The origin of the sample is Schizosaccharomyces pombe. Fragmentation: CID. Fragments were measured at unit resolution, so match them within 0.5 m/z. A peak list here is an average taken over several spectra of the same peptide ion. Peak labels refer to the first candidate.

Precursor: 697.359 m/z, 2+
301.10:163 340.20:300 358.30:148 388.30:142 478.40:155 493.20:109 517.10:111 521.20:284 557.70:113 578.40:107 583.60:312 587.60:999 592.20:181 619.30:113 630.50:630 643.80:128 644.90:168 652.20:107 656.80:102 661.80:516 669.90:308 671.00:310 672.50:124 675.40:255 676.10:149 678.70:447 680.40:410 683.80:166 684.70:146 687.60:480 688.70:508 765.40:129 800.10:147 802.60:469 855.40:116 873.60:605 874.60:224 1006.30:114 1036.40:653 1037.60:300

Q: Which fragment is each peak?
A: 388.30 -> y4 | 630.50 -> y6 +LE | 802.60 -> y8 +TA | 873.60 -> y9 +A | 1036.40 -> y10 +Y | 587.60 -> y11(2+) +H | 358.30 -> b3 +GYH | 521.20 -> b4 +Y | 592.20 -> b5 +A | 340.20 -> b3-H2O | 675.40 -> b6-H2O | 493.20 -> a4 | 688.70 -> precursor-H2O(2+) | 874.60 -> y9 13C | 1037.60 -> y10 13C

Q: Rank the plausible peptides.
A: GYHYATALEGALK
Estimated confidence: 99%